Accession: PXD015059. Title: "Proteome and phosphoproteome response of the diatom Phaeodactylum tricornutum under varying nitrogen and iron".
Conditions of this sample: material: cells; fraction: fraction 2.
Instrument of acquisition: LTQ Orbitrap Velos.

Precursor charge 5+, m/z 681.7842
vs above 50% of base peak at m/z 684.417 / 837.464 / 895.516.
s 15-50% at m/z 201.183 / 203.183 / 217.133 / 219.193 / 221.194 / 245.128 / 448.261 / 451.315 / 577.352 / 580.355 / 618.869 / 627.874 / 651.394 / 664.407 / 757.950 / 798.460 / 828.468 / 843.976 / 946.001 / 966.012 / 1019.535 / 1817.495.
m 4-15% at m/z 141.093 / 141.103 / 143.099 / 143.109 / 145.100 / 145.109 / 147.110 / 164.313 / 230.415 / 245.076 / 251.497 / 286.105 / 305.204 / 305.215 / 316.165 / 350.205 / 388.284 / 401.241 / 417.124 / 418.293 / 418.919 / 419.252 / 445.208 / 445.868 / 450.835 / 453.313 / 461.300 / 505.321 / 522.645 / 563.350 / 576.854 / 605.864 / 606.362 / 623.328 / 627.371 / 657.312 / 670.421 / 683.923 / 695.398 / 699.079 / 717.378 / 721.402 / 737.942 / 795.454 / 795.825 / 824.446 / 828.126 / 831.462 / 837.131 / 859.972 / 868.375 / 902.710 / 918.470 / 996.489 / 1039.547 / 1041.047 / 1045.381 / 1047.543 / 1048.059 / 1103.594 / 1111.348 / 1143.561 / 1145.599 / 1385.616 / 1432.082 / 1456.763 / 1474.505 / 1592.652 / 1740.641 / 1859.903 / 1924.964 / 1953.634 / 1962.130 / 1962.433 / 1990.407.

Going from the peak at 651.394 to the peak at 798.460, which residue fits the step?
The gap equals 147.066 and corresponds to phenylalanine (F), which has a residue mass of 147.068.

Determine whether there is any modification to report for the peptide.
Yes, the peptide carries an iTRAQ 8-plex tag on the N-terminus, an iTRAQ 8-plex tag on K5, an iTRAQ 8-plex tag on K14 and an iTRAQ 8-plex tag on K19.

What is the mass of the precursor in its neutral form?
3403.885 Da, from (m/z − 1.00728) × 5.

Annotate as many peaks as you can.
837.464 -> b14 3+ | 895.516 -> y5 | 684.417 -> b7 2+ | 966.012 -> b12 2+ | 627.874 -> b6 2+ | 448.261 -> y5 2+ | 651.394 -> y3 | 577.352 -> b5 2+ | 618.869 -> b6-H2O 2+ | 451.315 -> y1 | 217.133 -> int. PF-CO | 580.355 -> y2 | 757.950 -> b8 2+ | 843.976 -> b10 2+ | 1019.535 -> y12 2+ | 245.128 -> int. PF | 798.460 -> y4 | 946.001 -> y11 2+ | 664.407 -> y6 2+ | 418.293 -> b1 | 316.165 -> int. PFA | 305.215 -> intact tag | 721.402 -> b4 | 695.398 -> int. DFK[iTRAQ8plex] | 795.454 -> y8 2+ | 737.942 -> y7 2+ | 859.972 -> y9 2+ | 824.446 -> int. EDFK[iTRAQ8plex] | 445.208 -> int. PFAE | 1039.547 -> b13 2+ | 505.321 -> b2 | 245.076 -> int. DE | 417.124 -> int. GDED

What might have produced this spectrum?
{"[iTRAQ8plex]-LSTDK[iTRAQ8plex]TLFGDEDFK[iTRAQ8plex]PFAEK[iTRAQ8plex]": "confident"}